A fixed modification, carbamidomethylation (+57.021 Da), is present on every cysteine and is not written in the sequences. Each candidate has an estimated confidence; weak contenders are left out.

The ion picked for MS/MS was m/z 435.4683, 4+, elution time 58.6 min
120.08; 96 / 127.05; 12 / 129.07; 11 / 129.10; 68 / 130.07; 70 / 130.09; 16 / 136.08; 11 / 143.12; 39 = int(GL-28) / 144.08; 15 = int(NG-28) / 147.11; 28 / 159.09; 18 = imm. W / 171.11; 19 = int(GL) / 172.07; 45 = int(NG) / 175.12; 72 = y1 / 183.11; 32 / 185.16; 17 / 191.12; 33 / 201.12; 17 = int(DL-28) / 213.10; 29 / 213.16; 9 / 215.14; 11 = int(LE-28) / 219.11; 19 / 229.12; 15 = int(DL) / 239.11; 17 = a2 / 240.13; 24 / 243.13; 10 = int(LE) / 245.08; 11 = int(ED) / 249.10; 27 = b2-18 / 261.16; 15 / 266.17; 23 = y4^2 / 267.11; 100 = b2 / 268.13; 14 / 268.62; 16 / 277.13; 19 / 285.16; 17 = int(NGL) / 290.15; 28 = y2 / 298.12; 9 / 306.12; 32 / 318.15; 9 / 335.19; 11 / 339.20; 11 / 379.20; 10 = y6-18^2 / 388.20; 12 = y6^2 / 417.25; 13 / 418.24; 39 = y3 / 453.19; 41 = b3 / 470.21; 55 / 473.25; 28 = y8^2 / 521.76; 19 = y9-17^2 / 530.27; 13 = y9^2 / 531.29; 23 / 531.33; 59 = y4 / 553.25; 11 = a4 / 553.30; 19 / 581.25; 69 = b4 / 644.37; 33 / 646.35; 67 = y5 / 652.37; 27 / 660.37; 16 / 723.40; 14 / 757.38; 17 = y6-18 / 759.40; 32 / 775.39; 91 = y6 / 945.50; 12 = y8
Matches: {"HEWQVNGLEDLKDR": "99%"}
Chemical formula: C75H115N23O25
Precursor mass error: +0.4 ppm
Matched intensity: 54%
Backbone bonds with an ion: 11 of 13
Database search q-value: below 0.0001
Organism: Dicentrarchus labrax
Observed mass: 1737.844 Da

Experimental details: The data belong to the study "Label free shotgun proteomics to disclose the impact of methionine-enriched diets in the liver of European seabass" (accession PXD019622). The sample material stems from Dicentrarchus labrax. Conditions of this sample: material: liver; time: 85 days of feeding. The proteins underwent trypsin digestion. Which instrument? Q Exactive.